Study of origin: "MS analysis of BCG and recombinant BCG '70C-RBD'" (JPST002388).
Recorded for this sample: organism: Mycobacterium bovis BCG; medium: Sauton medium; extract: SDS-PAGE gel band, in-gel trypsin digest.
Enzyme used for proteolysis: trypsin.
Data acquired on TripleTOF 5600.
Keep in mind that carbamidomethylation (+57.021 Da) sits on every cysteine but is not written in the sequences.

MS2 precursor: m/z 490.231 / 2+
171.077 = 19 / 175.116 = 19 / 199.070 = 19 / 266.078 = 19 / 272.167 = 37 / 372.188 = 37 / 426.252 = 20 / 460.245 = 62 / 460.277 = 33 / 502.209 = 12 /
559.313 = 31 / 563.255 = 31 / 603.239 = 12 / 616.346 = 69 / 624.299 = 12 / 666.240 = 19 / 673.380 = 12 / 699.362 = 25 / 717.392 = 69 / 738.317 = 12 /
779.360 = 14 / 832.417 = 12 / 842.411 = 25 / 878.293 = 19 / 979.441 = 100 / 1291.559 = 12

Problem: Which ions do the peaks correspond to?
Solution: {"prec": 979.441, "y6": 616.346, "y7": 717.392, "y4": 460.245, "y2": 272.167, "y5": 559.313, "y7-H2O": 699.362, "y1": 175.116, "b2-CH4SO": 199.070, "b6-H2O": 603.239, "y8": 832.417}

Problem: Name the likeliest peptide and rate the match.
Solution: {"M[Oxidation]DTGVTSPR": "secure"}